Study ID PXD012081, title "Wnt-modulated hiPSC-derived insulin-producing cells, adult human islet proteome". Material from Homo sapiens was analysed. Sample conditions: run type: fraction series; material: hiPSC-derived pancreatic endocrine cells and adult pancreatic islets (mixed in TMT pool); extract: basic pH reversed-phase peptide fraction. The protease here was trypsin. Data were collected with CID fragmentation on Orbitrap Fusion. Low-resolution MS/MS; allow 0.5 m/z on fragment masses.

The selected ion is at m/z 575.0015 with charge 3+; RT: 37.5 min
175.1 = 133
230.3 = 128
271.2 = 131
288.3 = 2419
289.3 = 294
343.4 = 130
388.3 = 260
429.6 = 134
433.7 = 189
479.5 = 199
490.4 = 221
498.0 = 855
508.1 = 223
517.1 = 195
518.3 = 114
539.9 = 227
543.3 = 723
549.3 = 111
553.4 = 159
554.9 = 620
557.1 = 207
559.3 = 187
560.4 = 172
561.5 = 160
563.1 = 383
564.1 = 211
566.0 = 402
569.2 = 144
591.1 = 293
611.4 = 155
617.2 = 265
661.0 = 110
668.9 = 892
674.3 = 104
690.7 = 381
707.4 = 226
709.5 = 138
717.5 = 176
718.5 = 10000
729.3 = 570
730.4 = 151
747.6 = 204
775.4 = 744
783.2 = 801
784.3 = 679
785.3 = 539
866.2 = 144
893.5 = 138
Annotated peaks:
* 288.3 = y2
* 498.0 = y6^2+
* 591.1 = y8^2+
* 690.7 = y10^2+
* 543.3 = b3
* 729.3 = b5
* 718.5 = b9^2+
* 730.4 = b5 isotope
Shortlist:
  [+229.1629]-IAEGEHPK[+229.1629]DIR: 99%
PTMs: a TMT 6/10/11-plex tag on the N-terminus and a TMT 6/10/11-plex tag on K8
Chemical formula: C70[13C]8H129N19[15N]2O22
Calculated mass: 1721.9830 Da
Error: -0.2 ppm
Share of listed intensity explained: 59%
Bond coverage: 4 of 10
Source protein: Dolichyl-diphosphooligosaccharide--protein glycosyltransferase subunit STT3B (STT3B, Q8TCJ2)
Organism: Homo sapiens
Order not shown by the fragments: A2-E3, G4-E5, H6-D9, I10-R11